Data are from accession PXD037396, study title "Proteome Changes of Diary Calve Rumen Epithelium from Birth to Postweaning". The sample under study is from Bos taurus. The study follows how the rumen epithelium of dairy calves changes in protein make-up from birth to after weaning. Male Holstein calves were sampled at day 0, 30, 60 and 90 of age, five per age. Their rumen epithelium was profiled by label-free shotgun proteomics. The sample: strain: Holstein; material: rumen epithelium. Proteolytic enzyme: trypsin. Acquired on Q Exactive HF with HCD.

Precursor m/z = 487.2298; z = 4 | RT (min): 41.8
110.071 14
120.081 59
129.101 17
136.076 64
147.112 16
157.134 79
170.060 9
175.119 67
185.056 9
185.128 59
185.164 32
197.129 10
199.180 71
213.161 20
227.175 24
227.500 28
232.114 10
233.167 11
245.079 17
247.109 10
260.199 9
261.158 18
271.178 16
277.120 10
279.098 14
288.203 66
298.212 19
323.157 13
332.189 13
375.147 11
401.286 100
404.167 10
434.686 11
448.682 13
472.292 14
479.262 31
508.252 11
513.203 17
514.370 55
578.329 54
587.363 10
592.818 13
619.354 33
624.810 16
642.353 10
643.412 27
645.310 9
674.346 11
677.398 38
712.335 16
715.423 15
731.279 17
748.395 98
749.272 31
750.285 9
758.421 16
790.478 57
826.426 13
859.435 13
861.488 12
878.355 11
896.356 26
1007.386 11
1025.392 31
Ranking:
1) EHHTDEFEYDELILR, very strong
Chemical formula: C86H124N22O30; Mass error: +2.4 ppm; Explained intensity: 39%; Bonds covered: 9 of 14; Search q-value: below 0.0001; Precursor neutral mass: 1944.890 Da; Stretches of unproven order: E1-H3, T4-E6, Y9-D10
Marked peaks:
* 110.07 = imm. H
* 120.08 = imm. F
* 136.08 = imm. Y
* 175.12 = y_1
* 271.18 = y_2-NH3
* 288.20 = y_2
* 375.15 = b_6++
* 401.29 = y_3
* 404.17 = b_3
* 448.68 = b_7++
* 513.20 = b_8++
* 514.37 = y_4
* 643.41 = y_5
* 712.34 = y_11-H2O++
* 731.28 = b_6-H2O
* 749.27 = b_6
* 896.36 = b_7
* 1007.39 = b_8-H2O
* 1025.39 = b_8
Probably co-isolated: AILVVFANK (2+), giving y_1 147.11, b_2 185.13, b_3 298.21, y_4 479.26, y_5 578.33, y_6 677.40, y_7 790.48